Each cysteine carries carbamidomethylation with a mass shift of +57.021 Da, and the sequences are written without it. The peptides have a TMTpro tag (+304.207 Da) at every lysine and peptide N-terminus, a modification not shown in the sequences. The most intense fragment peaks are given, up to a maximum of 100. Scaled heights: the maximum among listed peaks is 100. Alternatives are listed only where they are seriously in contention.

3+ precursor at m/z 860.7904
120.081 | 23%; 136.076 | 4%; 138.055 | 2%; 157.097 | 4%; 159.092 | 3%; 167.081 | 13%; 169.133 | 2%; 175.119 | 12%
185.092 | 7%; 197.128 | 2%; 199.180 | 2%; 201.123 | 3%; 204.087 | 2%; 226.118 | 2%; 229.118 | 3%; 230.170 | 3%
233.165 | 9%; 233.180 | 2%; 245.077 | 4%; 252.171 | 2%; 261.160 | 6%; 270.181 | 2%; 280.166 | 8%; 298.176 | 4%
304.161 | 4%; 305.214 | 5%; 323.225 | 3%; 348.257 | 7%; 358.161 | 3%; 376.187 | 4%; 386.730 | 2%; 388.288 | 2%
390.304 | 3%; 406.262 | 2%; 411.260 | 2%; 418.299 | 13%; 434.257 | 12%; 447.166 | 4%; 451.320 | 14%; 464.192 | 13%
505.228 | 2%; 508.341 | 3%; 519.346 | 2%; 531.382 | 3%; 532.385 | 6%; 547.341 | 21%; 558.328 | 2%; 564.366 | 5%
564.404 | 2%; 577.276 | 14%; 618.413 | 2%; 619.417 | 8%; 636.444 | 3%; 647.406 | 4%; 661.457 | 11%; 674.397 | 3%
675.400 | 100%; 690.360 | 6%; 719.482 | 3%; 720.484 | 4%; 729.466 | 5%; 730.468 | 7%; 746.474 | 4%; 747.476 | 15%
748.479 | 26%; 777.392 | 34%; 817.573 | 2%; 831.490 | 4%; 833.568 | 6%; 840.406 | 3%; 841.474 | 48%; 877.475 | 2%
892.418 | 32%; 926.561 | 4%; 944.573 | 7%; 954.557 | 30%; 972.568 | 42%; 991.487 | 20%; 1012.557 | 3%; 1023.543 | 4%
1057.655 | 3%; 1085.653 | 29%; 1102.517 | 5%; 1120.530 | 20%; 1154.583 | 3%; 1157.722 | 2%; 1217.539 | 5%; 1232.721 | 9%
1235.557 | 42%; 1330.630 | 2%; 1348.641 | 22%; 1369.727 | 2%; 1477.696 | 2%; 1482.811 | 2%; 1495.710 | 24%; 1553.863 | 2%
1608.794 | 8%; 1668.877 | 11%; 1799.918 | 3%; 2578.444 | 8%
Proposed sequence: ELQPSIIFIDEVDSLLCER
Confidence: confident
Lower-ranked matches: none close
PTMs: only the fixed ones | Chemical formula: C108[13C]7H187N25[15N]2O37S | Calculated mass: 2579.3477 Da | Precursor error: +0.6 ppm | Explained intensity: 74% | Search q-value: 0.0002 | Neutral mass: 2579.349 Da | Residues the ladder does not order: P4-I6
Annotated peaks: 120.081 [imm F], 157.097 [internal PS-CO], 167.081 [internal PS-H2O], 175.119 [y1], 185.092 [internal PS], 201.123 [internal SI], 226.118 [internal QP], 229.118 [internal ID], 233.165 [internal IF-CO], 245.077 [internal DE], 261.160 [internal IF], 280.166 [internal PSI-H2O], 298.176 [internal PSI], 304.161 [y2], 305.214 [whole tag], 358.161 [internal IDE], 376.187 [internal FID], 406.262 [a1], 411.260 [internal PSII], 434.257 [b1], 447.166 [y3-NH3], 464.192 [y3], 505.228 [internal FIDE], 519.346 [a2], 547.341 [b2], 558.328 [internal PSIIF], 577.276 [y4], 647.406 [a3], 675.400 [b3], 690.360 [y5], 777.392 [y6], 841.474 [b5-H2O], 892.418 [y7], 944.573 [a6], 954.557 [b6-H2O], 972.568 [b6], 991.487 [y8], 1057.655 [a7], 1085.653 [b7], 1102.517 [y9-H2O], 1120.530 [y9], 1217.539 [y10-H2O], 1232.721 [b8], 1235.557 [y10], 1330.630 [y11-H2O], 1348.641 [y11], 1477.696 [y12-H2O], 1495.710 [y12], 1608.794 [y13]

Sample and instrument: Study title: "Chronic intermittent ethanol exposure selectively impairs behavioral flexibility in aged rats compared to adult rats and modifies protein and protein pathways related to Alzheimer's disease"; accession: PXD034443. Organism: Rattus norvegicus. The sample: material: hippocampus; time: aged (70 weeks old at start); tmt mix: ethanol gavage and water gavage rats; fraction: 21. Digested with trypsin. Mass spectrometer: Q Exactive HF.